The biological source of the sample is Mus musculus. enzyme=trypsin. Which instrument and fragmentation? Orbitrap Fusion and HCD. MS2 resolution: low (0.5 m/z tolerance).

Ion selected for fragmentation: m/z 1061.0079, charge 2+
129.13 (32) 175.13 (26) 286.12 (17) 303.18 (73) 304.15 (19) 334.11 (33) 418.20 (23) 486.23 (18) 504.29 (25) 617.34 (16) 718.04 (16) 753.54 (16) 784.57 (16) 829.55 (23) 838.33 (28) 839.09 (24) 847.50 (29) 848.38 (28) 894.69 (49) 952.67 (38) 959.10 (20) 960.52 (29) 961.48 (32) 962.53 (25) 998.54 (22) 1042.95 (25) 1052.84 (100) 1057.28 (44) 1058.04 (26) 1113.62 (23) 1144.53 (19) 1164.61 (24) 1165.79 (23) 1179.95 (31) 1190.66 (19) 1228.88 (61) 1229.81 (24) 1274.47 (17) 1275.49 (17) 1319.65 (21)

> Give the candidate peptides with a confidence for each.
SMDLGIADETKLNTVDDQR [high]

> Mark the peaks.
175.13 (y1), 303.18 (y2), 418.20 (y3), 847.50 (y7), 960.52 (y8), 894.69 (y16++), 334.11 (b3), 504.29 (b5), 617.34 (b6), 286.12 (y2-NH3), 486.23 (b5-H2O), 1144.53 (b11-NH3), 1052.84 (precursor-NH3++)